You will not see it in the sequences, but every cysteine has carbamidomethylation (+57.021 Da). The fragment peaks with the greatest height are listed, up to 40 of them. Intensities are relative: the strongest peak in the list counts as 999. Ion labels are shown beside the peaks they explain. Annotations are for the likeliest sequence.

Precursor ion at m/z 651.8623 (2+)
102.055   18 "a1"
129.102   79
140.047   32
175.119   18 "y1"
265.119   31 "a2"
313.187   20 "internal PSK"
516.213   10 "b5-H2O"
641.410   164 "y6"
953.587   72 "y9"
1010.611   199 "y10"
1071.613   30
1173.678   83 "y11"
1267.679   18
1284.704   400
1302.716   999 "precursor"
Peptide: EYGPSKPLKGAR [90%]
Modifications: none | Chemical formula: C58H95N17O17 | Theoretical neutral mass: 1301.7092 Da | Explained intensity: 74% | Bonds covered: 5 of 11 | From protein: Adenosylhomocysteinase (NEMVEDRAFT_v1g234207, A7RME1) | Location: 40-51 | Protein's organism: Nematostella vectensis | Residues whose order the peaks leave open: P4-K6, P7-A11

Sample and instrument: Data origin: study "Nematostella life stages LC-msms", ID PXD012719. The biological source of the sample is Nematostella vectensis. Cleaved with trypsin. The instrument in this experiment was Q Exactive. The software merged each recognised isotope cluster into one peak at charge 1.